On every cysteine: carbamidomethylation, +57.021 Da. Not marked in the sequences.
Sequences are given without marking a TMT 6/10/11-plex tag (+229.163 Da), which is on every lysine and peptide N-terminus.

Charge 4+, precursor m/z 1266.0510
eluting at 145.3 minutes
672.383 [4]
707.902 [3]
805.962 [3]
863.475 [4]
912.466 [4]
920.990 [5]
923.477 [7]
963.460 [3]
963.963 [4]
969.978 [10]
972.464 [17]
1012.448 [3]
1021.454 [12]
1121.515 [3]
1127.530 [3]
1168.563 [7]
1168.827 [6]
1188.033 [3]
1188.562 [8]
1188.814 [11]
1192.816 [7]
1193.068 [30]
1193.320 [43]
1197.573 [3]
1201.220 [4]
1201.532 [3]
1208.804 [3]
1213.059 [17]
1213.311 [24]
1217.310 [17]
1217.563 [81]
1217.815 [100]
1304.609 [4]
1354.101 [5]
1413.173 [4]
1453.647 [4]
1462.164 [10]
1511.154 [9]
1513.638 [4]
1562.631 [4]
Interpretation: LKDEGNVEALT[Phospho]DDGEEGS[Phospho]INEADPYSDYFSS[Phospho]DS[Phospho]KK
Conf.: 10%
Also possible: LKDEGNVEALT[Phospho]DDGEEGS[Phospho]INEADPYS[Phospho]DYFSSDS[Phospho]KK, probability 10%; LKDEGNVEALT[Phospho]DDGEEGS[Phospho]INEADPYSDYFS[Phospho]SDS[Phospho]KK, probability 10%; LKDEGNVEALT[Phospho]DDGEEGS[Phospho]INEADPYSDYFS[Phospho]S[Phospho]DSKK, probability 5%
Peak assignments (first sequence): y12-H3PO4++ (972.464); y12++ (1021.454); b13++ (969.978); b13-H3PO4++ (920.990); b8++ (672.383); b12++ (912.466); b12-H3PO4++ (863.475); b11-H3PO4++ (805.962); b16++ (1127.530); y12-H2O++ (1012.448); b9++ (707.902)

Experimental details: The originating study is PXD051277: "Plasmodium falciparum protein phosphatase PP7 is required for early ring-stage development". Source organism: Plasmodium falciparum 3D7. Experimental condition: strain: 3D7 DiCre PP7-HA:loxP; material: schizonts (saponin-lysed parasite pellet); medium: RPMI 1640 with Albumax II in human erythrocytes; extract: SMOAC phosphopeptide enrichment, basic reversed-phase fractionation; tmt channels: vehicle (DMSO) vs rapamycin-induced PP7 disruption, 5 each; fraction: fraction 4. For digestion, trypsin was used. MS2 spectra: CID, acquired on Orbitrap Eclipse.